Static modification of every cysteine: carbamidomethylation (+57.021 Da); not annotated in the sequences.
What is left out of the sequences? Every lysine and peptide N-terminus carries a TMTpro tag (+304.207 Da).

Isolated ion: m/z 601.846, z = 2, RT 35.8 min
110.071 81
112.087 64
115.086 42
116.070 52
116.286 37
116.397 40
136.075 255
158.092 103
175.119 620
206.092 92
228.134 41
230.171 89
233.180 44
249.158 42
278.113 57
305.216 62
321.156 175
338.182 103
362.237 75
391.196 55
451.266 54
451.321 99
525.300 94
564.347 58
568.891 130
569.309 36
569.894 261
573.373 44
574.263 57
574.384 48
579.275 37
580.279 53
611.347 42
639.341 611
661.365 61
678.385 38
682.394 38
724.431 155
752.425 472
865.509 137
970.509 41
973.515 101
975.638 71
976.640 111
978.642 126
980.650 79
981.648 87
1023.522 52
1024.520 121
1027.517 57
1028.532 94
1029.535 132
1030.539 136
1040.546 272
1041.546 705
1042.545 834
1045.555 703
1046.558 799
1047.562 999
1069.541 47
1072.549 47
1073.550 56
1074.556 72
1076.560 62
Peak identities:
  175.119 y1
  338.182 y2
  451.266 y3
  564.347 y4
  362.237 b1
  525.300 b2
  639.341 b3
  752.425 b4
  865.509 b5
  158.092 y1-NH3
  321.156 y2-NH3
  661.365 y5-NH3
  611.347 a3
  724.431 a4
  391.196 int. YNL
  112.087 immonium R-NH3
  136.075 immonium Y
  305.216 intact tag
Peptide call: GYNLIYR
ID confidence: 99%
Modified residues: only the fixed ones | Chemical formula: C50[13C]7H88N12[15N]2O14 | Cleavages seen: 6 of 6 | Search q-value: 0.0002 | Stretches of unproven order: none

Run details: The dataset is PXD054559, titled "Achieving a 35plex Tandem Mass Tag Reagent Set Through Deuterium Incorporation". Sample species: Homo sapiens. Conditions of this sample: material: cells. Enzyme: trypsin. Precursors were fragmented using HCD.